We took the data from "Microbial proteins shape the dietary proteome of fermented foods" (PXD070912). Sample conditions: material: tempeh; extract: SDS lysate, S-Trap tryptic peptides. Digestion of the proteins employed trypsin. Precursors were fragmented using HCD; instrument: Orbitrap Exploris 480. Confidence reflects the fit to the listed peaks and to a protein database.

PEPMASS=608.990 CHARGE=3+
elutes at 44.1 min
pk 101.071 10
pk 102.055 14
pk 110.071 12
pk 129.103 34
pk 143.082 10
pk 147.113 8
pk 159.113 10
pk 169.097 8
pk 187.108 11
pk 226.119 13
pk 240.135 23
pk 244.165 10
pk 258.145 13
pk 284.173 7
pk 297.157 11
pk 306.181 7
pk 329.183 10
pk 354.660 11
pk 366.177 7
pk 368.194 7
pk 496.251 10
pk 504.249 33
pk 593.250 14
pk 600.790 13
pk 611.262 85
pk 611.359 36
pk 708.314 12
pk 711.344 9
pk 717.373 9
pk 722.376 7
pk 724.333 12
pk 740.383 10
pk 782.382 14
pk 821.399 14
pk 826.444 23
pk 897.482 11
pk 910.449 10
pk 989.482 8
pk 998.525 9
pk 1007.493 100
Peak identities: 101.071 [imm Q] | 129.103 [y1-H2O] | 147.113 [y1] | 159.113 [a2] | 169.097 [b2-H2O] | 187.108 [b2] | 240.135 [b3-H2O] | 244.165 [y2] | 258.145 [b3] | 297.157 [internal-QPA] | 306.181 [y6++] | 329.183 [b4] | 368.194 [internal-PAQA] | 611.359 [y6] | 722.376 [y7-NH3] | 740.383 [y16-NH3++] | 826.444 [y8] | 897.482 [y9] | 998.525 [y10]
Sequence: VSAAPSATAATASQPAQAPK - 90%
Modifications: none; Chemical formula: C77H129N23O28; Calculated mass: 1823.9377 Da; Share of listed intensity explained: 38%; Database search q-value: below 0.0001; Neutral mass: 1823.948 Da; Residues the ladder does not order: V1-S2, P5-A10, S13-Q14, P15-A18
Likely also present: EHVMNPLPQATNPDHK, charge 3, m/z 609.97; its peaks: 284.173 [y2] | 366.177 [b3] | 496.251 [y4] | 611.262 [b5] | 708.314 [b6] | 711.344 [y6] | 782.382 [y7] | 821.399 [b7] | 1007.493 [y9]